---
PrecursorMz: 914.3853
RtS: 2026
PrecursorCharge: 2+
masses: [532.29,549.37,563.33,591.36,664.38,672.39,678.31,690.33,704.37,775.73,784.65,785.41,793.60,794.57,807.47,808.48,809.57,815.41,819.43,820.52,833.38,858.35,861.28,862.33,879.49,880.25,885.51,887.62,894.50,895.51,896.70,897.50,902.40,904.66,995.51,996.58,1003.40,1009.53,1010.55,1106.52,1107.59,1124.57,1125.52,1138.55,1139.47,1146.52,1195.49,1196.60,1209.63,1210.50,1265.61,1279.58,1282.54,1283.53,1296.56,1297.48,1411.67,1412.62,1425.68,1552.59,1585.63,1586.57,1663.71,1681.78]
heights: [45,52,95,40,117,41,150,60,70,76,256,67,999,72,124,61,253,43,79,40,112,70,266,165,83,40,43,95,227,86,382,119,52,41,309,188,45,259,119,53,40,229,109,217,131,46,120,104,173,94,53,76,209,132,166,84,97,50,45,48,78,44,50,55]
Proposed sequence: IEC[Propionamide]ESAETTEDC[Carbamidomethyl]IEK, probable
Chemical formula: C72H118N18O33S2 | Mass error: +0.6 ppm | Cleavages seen: 11 of 14 | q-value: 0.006 | Precursor neutral mass: 1826.756 Da
Fragment ions: 532.29 -> y4-NH3 | 549.37 -> y4 | 664.38 -> y5 | 704.37 -> b6 | 793.60 -> y13 2+ or y6 | 815.41 -> b7-H2O | 833.38 -> b7 | 894.50 -> y7 | 895.51 -> y7 13C | 995.51 -> y8 | 996.58 -> y8 13C | 1106.52 -> y9-H2O | 1124.57 -> y9 | 1125.52 -> y9 13C | 1146.52 -> b10-H2O | 1195.49 -> y10 | 1196.60 -> y10 13C | 1265.61 -> y11-NH3 | 1279.58 -> b11 | 1282.54 -> y11 | 1283.53 -> y11 13C | 1411.67 -> y12 | 1412.62 -> y12 13C | 1552.59 -> b13 | 1585.63 -> y13 | 1586.57 -> y13 13C | 1663.71 -> b14-H2O | 1681.78 -> b14

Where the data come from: Sample species: Mus musculus. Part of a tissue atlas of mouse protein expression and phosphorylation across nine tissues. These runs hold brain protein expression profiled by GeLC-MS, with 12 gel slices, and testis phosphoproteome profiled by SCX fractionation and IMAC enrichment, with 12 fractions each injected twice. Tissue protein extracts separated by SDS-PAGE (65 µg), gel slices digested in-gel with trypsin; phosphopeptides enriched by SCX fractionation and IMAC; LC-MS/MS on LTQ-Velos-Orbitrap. Sample conditions: run type: fraction series; material: brain; extract: whole proteome, in-gel tryptic digest; fraction: 6. Digested with trypsin. Fragmentation type: CID. The fragment scans are low resolution (about ±0.5 m/z).